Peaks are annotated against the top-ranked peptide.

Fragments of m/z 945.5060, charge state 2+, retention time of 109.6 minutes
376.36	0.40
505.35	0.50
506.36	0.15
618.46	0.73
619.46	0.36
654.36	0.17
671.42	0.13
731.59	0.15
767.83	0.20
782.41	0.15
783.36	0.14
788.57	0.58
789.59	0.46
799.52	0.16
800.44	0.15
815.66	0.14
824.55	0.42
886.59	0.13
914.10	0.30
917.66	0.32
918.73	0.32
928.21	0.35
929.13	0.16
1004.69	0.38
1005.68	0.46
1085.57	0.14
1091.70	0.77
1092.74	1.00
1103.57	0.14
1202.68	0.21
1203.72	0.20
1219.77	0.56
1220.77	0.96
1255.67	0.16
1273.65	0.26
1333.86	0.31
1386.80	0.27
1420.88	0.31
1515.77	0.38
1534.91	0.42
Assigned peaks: 376.36 y1 +K[TMT6plex]; 505.35 y2 +E; 618.46 y3 +L; 731.59 y4 +L; 788.57 y5 +G; 917.66 y6 +E; 1004.69 y7 +S; 1091.70 y8 +S; 1219.77 y9 +Q; 767.83 y12²⁺ +NSL; 671.42 b6; 799.52 b7 +Q; 886.59 b8 +S; 1202.68 y9-NH3; 654.36 b6-NH3; 782.41 b7-NH3; 1085.57 b10-NH3; 1255.67 b12-NH3; 506.36 y2 iso1; 619.46 y3 iso1; 1203.72 y9-NH3 iso1
Top hit: NEINSLQSSEGLLEK[TMT6plex]
How sure: confident
Chemical formula: C77[13C]4H137N20[15N]O30
Monoisotopic mass: 1888.9945 Da
Explained intensity: 48%
Backbone bonds with an ion: 10 of 14
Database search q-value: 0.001
Protein: Mediator of RNA polymerase II transcription subunit 17 (MED17, Q9NVC6)
Protein's organism: Homo sapiens
Order not fixed by the main ion series: N1-I3, N4-L6

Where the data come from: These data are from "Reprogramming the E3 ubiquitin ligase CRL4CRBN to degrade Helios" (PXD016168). The origin of the sample is Homo sapiens. Digest: trypsin. Mass spectrometer Orbitrap Fusion Lumos, fragmentation CID. Fragment m/z values are accurate only to about 0.5.